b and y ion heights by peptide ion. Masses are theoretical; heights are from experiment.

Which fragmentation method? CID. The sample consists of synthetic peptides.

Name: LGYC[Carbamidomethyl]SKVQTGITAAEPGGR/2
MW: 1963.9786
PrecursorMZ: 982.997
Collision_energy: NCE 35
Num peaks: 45
334.176 2 b(3)
386.215 100 y(4)
464.746 6 y(10)^2+
494.207 8 b(4)
515.257 19 y(5)
519.258 4 b(9)^2+
547.769 4 b(10)^2+
579.299 15 y(12)^2+
581.239 15 b(5)
586.294 19 y(6)
604.311 6 b(11)^2+
628.833 8 y(13)^2+
654.834 10 b(12)^2+
657.331 29 y(7)
690.353 6 b(13)^2+
692.881 23 y(14)^2+
709.334 25 b(6)
725.872 4 b(14)^2+
736.397 10 y(15)^2+
758.379 81 y(8)
790.393 90 b(15)^2+
808.402 50 b(7)
816.412 21 y(16)^2+
838.919 6 b(16)^2+
867.430 4 b(17)^2+
871.463 25 y(9)
895.941 6 b(18)^2+
897.944 35 y(17)^2+
926.455 19 y(18)^2+
928.485 83 y(10)
936.461 27 b(8)
1029.532 71 y(11)
1037.508 27 b(9)
1094.530 8 b(10)
1157.591 88 y(12)
1207.614 33 b(11)
1256.659 96 y(13)
1308.662 19 b(12)
1379.699 12 b(13)
1384.754 8 y(14)
1450.736 23 b(14)
1471.786 10 y(15)
1579.778 62 b(15)
1676.831 4 b(16)
1790.874 6 b(18)

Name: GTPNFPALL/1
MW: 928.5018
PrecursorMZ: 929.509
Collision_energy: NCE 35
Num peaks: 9
413.276 37 y(4)
517.241 8 b(5)
560.344 10 y(5)
614.293 2 b(6)
674.387 2 y(6)
685.330 5 b(7)
771.440 100 y(7)
798.414 34 b(8)
872.488 1 y(8)

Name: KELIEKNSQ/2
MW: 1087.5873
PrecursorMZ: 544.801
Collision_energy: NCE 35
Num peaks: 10
242.660 6 b(4)^2+
258.145 6 b(2)
371.229 38 b(3)
428.250 6 b(7)^2+
471.766 25 b(8)^2+
480.753 44 y(8)^2+
718.373 38 y(6)
831.457 81 y(7)
942.525 31 b(8)
960.500 100 y(8)

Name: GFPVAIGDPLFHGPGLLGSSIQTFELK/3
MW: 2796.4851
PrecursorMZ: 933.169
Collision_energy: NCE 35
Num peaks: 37
389.239 4 y(3)
401.218 2 b(4)
472.255 11 b(5)
536.308 2 y(4)
585.340 17 b(6)
611.838 2 y(11)^2+
637.356 4 y(5)
642.361 7 b(7)
757.388 11 b(8)
765.414 9 y(6)
773.927 4 y(15)^2+
788.420 11 b(16)^2+
842.457 4 y(16)^2+
844.962 37 b(17)^2+
873.472 4 b(18)^2+
878.498 7 y(7)
915.991 2 y(17)^2+
916.988 9 b(19)^2+
960.504 4 b(20)^2+
965.530 7 y(8)
1017.046 2 b(21)^2+
1021.060 39 y(19)^2+
1052.562 7 y(9)
1078.573 20 y(20)^2+
1081.076 4 b(22)^2+
1107.084 100 y(21)^2+
1109.584 28 y(10)
1131.599 4 b(23)^2+
1163.626 61 y(22)^2+
1199.144 43 y(23)^2+
1205.134 9 b(24)^2+
1222.668 9 y(11)
1248.678 9 y(24)^2+
1251.652 2 b(12)
1269.655 11 b(25)^2+
1297.205 7 y(25)^2+
1326.197 4 b(26)^2+

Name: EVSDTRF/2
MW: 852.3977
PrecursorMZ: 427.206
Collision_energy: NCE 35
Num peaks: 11
166.086 53 y(1)
229.118 14 b(2)
269.635 1 y(4)^2+
313.151 100 y(5)^2+
322.187 55 y(2)
344.667 3 b(6)^2+
423.235 9 y(3)
538.262 39 y(4)
625.294 80 y(5)
688.326 4 b(6)
724.362 1 y(6)

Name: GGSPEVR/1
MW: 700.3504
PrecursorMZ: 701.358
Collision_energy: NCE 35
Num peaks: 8
274.187 100 y(2)
299.135 2 b(4)
403.230 2 y(3)
428.178 7 b(5)
500.283 24 y(4)
527.246 18 b(6)
587.315 11 y(5)
644.336 3 y(6)

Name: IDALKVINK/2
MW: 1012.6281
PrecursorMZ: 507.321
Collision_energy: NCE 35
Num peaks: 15
229.118 23 b(2)
261.156 14 y(2)
300.155 27 b(3)
301.205 5 y(5)^2+
374.240 14 y(3)
393.266 100 y(7)^2+
450.779 55 y(8)^2+
473.308 32 y(4)
601.403 41 y(5)
640.403 14 b(6)
714.487 18 y(6)
753.487 14 b(7)
785.524 27 y(7)
867.530 14 b(8)
900.551 9 y(8)

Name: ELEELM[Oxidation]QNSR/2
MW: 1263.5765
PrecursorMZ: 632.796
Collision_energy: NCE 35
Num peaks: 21
243.134 4 b(2)
262.151 20 y(2)
326.148 4 y(5)^2+
372.177 15 b(3)
376.194 38 y(3)
382.690 5 y(6)^2+
447.211 13 y(7)^2+
501.219 11 b(4)
504.252 68 y(4)
511.732 35 y(8)^2+
568.274 15 y(9)^2+
614.303 50 b(5)
651.288 100 y(5)
761.339 13 b(6)
764.372 56 y(6)
889.397 9 b(7)
893.415 45 y(7)
1003.440 8 b(8)
1022.457 23 y(8)
1090.472 4 b(9)
1135.541 2 y(9)

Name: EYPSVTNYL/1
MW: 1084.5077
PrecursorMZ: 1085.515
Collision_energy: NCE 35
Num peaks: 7
510.256 4 y(4)
576.266 4 b(5)
609.324 3 y(5)
677.314 5 b(6)
791.357 8 b(7)
793.409 100 y(7)
954.420 36 b(8)

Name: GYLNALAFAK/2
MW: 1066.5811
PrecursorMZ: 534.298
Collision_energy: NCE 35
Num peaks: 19
218.150 9 y(2)
221.092 28 b(2)
275.173 2 y(5)^2+
334.176 26 b(3)
365.218 32 y(3)
367.713 2 y(7)^2+
424.255 47 y(8)^2+
436.255 52 y(4)
448.219 16 b(4)
505.787 49 y(9)^2+
519.256 41 b(5)
549.340 52 y(5)
620.377 36 y(6)
632.340 25 b(6)
703.377 17 b(7)
734.420 100 y(7)
847.504 78 y(8)
850.446 14 b(8)
921.483 20 b(9)

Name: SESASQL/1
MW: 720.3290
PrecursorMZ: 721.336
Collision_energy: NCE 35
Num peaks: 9
217.082 3 b(2)
260.160 14 y(2)
347.193 25 y(3)
375.151 13 b(4)
418.230 11 y(4)
462.183 23 b(5)
505.262 55 y(5)
590.242 100 b(6)
634.304 2 y(6)

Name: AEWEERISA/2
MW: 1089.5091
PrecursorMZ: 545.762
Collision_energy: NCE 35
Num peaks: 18
177.087 15 y(2)
201.087 16 b(2)
288.161 5 y(5)^2+
290.171 4 y(3)
387.166 11 b(3)
401.180 7 b(6)^2+
446.272 100 y(4)
457.722 18 b(7)^2+
501.238 90 b(8)^2+
510.243 10 y(8)^2+
516.209 16 b(4)
575.315 22 y(5)
645.251 5 b(5)
704.357 21 y(6)
801.353 15 b(6)
890.437 38 y(7)
914.437 56 b(7)
1001.469 3 b(8)

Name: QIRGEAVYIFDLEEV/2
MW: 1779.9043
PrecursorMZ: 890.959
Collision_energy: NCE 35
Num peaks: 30
376.171 6 y(3)
398.251 1 b(3)
455.272 1 b(4)
459.246 2 b(8)^2+
489.255 5 y(4)
515.788 2 b(9)^2+
584.315 5 b(5)
589.322 4 b(10)^2+
604.282 7 y(5)
646.835 32 b(11)^2+
655.352 9 b(6)
703.377 20 b(12)^2+
751.351 41 y(6)
754.421 62 b(7)
767.899 43 b(13)^2+
770.388 1 y(13)^2+
826.930 5 y(14)^2+
832.420 100 b(14)^2+
864.435 18 y(7)
917.484 36 b(8)
1027.498 35 y(8)
1030.568 79 b(9)
1126.567 5 y(9)
1177.636 32 b(10)
1197.604 2 y(10)
1292.663 17 b(11)
1383.668 3 y(12)
1405.747 19 b(12)
1534.790 11 b(13)
1539.769 1 y(13)

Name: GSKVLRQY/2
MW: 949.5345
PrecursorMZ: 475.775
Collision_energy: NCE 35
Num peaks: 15
182.081 5 y(1)
273.156 9 b(3)
310.140 5 y(2)
321.208 2 b(6)^2+
372.224 38 b(4)
385.238 18 b(7)^2+
403.748 50 y(6)^2+
447.264 9 y(7)^2+
466.241 30 y(3)
485.308 4 b(5)
579.325 100 y(4)
641.409 12 b(6)
678.393 84 y(5)
769.468 4 b(7)
806.488 4 y(6)